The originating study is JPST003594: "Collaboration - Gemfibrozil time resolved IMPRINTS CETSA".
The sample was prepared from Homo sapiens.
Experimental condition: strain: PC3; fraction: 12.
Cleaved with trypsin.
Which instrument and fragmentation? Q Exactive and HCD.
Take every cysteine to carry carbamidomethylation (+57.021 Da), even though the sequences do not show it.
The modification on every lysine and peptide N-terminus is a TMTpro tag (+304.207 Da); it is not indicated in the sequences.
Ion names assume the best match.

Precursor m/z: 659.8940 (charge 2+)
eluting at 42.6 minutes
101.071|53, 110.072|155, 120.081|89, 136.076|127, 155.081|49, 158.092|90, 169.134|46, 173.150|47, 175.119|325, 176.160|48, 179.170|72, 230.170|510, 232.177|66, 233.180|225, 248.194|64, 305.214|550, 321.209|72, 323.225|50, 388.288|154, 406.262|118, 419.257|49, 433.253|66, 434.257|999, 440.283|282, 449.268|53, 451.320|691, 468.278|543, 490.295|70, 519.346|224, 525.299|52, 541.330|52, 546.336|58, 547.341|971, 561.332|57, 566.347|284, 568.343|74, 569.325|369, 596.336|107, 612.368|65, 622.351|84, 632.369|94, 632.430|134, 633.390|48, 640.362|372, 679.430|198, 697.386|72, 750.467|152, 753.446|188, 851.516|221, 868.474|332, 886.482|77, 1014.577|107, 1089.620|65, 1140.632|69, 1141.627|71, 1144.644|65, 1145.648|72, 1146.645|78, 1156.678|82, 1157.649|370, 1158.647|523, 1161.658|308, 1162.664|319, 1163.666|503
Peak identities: 175.12 [y1 +R], 419.26 [b1 +N], 490.30 [b2 +A], 561.33 [b3 +A], 632.37 [b4 +A], 158.09 [y1-NH3], 101.07 [Imm-Q], 305.21 [intact tag]
Shortlist:
  NAAALSQALR (0.75)